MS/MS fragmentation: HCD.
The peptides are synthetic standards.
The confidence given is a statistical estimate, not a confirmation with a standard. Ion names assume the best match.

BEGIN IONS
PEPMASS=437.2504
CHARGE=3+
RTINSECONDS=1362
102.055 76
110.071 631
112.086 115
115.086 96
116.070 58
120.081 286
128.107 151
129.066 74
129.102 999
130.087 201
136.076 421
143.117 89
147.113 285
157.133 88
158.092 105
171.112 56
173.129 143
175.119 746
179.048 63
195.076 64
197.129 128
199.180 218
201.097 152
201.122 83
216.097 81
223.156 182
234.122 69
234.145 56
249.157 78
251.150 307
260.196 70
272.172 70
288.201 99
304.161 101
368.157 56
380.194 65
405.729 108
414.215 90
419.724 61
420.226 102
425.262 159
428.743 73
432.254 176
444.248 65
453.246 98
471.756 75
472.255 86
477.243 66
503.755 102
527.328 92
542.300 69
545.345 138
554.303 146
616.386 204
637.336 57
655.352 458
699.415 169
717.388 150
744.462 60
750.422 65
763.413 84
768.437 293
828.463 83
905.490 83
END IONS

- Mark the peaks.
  [(175.12, "y1"), (110.07, "immonium H"), (655.35, "y5"), (136.08, "immonium Y"), (768.44, "y6"), (425.26, "y3"), (554.30, "y4"), (112.09, "immonium R-NH3"), (158.09, "y1-NH3"), (288.20, "y2"), (453.25, "y7++"), (414.22, "int. YLH"), (905.49, "y7"), (102.06, "immonium E"), (542.30, "b4"), (750.42, "y6-H2O"), (380.19, "int. EHL"), (444.25, "y7-H2O++"), (637.34, "y5-H2O"), (368.16, "int. TEH")]

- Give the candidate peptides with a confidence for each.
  {"KYLHLTEHLR": "secure, 99%"}

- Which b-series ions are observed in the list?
  b4.

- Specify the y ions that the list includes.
  y1, y2, y3, y4, y5, y6 and y7.

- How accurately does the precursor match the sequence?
  Theory gives m/z 437.2507; the error is then -0.7 ppm.

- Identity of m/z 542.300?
  Ion b4 is the peak at m/z 542.300: the first 4 residues (KYLH), charge 1+.